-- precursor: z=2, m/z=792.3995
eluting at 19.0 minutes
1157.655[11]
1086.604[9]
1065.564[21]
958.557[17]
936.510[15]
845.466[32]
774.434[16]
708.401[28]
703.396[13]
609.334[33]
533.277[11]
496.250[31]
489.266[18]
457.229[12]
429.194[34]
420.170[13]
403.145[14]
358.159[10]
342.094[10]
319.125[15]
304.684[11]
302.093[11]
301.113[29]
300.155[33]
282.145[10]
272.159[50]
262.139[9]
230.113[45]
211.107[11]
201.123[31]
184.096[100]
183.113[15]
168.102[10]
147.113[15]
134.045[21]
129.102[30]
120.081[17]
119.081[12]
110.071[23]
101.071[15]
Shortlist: {"VTSHAIVK[Succinyl]EVTQGD": "confident, 99%"}
PTMs: succinylation on K8
Elemental formula: C67H110N18O26
Explained intensity: 39%
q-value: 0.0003
Protein's organism: Mus musculus
Precursor neutral mass: 1582.784 Da
Peaks accounted for:
1157.655[11] [?]
1086.604[9] [?]
1065.564[21] [b9]
958.557[17] [?]
936.510[15] [b8]
845.466[32] [?]
774.434[16] [?]
708.401[28] [b7]
703.396[13] [?]
609.334[33] [b6]
533.277[11] [b9 2+]
496.250[31] [b5]
489.266[18] [?]
457.229[12] [int VK[Succinyl]E]
429.194[34] [?]
420.170[13] [y4]
403.145[14] [y4-NH3]
358.159[10] [?]
342.094[10] [?]
319.125[15] [y3]
304.684[11] [?]
302.093[11] [y3-NH3]
301.113[29] [y3-H2O]
300.155[33] [?]
282.145[10] [?]
272.159[50] [?]
262.139[9] [?]
230.113[45] [?]
211.107[11] [?]
201.123[31] [b2]
184.096[100] [?]
183.113[15] [b2-H2O]
168.102[10] [?]
147.113[15] [?]
134.045[21] [y1]
129.102[30] [?]
120.081[17] [?]
119.081[12] [?]
110.071[23] [immonium H]
101.071[15] [immonium Q]

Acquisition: Biological source: Mus musculus. Brain tissue lysed in urea buffer with nicotinamide and trichostatin A, trypsin-digested, succinyllysine peptides enriched with antibody beads, C18 ZipTip desalting; EASY-nLC 1200 reverse-phase gradient, Q Exactive HF(-X) data-dependent HCD, label-free quantification. Sample conditions: strain: C57BL/6; material: brain tissue; treatment: sham (saline injection); time: 3 days after surgery; extract: succinyllysine-enriched peptides. The peptides come from proteins digested with trypsin. Fragmentation was carried out by HCD, with Q Exactive HF as the instrument.